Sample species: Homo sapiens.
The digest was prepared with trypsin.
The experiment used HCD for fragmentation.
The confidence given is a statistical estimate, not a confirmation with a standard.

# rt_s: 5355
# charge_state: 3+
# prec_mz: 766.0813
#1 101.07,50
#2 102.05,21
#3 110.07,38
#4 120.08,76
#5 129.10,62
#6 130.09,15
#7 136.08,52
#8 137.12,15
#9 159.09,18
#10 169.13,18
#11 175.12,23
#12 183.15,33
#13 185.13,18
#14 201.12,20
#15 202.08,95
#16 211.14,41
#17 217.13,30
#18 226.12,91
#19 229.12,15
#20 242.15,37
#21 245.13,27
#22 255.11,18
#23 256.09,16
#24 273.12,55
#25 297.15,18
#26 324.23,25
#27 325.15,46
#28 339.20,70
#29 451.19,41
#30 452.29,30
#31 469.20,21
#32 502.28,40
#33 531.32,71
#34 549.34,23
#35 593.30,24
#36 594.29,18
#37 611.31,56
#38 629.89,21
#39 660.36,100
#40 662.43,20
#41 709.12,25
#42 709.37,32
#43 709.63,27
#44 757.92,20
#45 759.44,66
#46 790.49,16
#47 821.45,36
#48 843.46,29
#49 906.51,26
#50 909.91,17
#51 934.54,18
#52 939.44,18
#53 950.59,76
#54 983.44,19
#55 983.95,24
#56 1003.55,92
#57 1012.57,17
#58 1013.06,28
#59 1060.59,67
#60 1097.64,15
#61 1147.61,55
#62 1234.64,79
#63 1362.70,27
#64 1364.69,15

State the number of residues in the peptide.
It contains 22 residues.

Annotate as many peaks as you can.
y1 +R at 175.12; y5 at 531.32; y6 +E at 660.36; y7 +V at 759.44; y8 +F at 906.51; y9 +P at 1003.55; y9^2+ at 502.28; y10 +G at 1060.59; y11 +S at 1147.61; y12 +S at 1234.64; y13 +Q at 1362.70; y16^2+ +PLL at 843.46; y19^2+ +PQL at 1012.57; b2 +NS at 202.08; b3 +A at 273.12; b6 +PQL at 611.31; b8 +PL at 821.45; b9 +L at 934.54; b3-H2O at 255.11; b3-NH3 at 256.09; b6-H2O at 593.30; b6-NH3 at 594.29; a3 at 245.13; internal LP-CO at 183.15; internal SI at 201.12; internal LP at 211.14; internal PQ at 226.12; internal VE at 229.12; internal QL at 242.15; internal APQ at 297.15; internal LPL at 324.23; internal PQL at 339.20; internal QLPL at 452.29; internal PQLPL at 549.34; Q immonium at 101.07; E immonium at 102.05; F immonium at 120.08

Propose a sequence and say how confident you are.
NSAPQLPLLQSSGPFVEGSIVR (confidence 99%)

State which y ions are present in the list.
y1, y5, y6, y7, y8, y9, y10, y11, y12, y13, y16 and y19.

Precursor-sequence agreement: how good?
A theoretical m/z of 766.0814 puts the error at -0.1 ppm.